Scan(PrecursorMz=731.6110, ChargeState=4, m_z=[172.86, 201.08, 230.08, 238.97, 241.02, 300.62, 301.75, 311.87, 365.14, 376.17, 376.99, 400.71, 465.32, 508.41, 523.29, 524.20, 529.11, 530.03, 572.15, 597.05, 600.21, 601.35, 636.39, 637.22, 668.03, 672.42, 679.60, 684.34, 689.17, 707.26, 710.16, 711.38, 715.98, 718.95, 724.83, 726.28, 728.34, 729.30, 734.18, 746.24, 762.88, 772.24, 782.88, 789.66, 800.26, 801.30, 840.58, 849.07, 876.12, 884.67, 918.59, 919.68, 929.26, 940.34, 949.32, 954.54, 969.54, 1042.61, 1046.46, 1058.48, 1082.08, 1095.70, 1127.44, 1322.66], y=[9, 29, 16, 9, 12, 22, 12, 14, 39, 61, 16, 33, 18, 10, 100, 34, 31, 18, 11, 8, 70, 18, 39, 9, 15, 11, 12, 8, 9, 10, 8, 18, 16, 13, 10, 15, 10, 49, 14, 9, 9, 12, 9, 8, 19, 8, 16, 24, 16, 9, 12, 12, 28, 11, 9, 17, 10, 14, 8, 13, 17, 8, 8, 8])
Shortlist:
* (+229.16)-NGQAEAEEATEQTHIS(+79.97)PNAIFK(+229.16), 0.95
* (+229.16)-NGQAEAEEATEQT(+79.97)HISPNAIFK(+229.16), 0.05
Elemental formula: C117[13C]8H198N31[15N]2O45P; Monoisotopic mass: 2922.4166 Da; Error: -0.6 ppm; Share of listed intensity explained: 55%; Precursor neutral mass: 2922.415 Da; Order not fixed by the main ion series: N1-Q3, A9-E11, T13-S16, P17-A19
Matched peaks (top candidate):
365.14  b5^2
376.17  y1
376.99  y1 13C
400.71  b6^2
523.29  y2
524.20  y2 13C
529.11  b3
600.21  b4
601.35  b4 13C
636.39  y3
637.22  y3 13C
718.95  y10^2
729.30  b5
782.88  y11^2
800.26  b6
801.30  b6 13C
849.07  y13-H3PO4^2
918.59  y6
929.26  b7
954.54  b16-H3PO4^2
1058.48  b8
1095.70  b19-H3PO4^2

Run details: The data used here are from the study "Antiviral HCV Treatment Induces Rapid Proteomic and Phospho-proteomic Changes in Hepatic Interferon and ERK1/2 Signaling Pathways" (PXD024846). Taxonomy: Homo sapiens. Recorded for this sample: material: liver biopsy; clinical group: chronic hepatitis C virus infection; treatment: before and after direct-acting antiviral therapy mixed in TMT plex. Recorded on Orbitrap Fusion. Expect fragment mass errors of up to 0.5 m/z.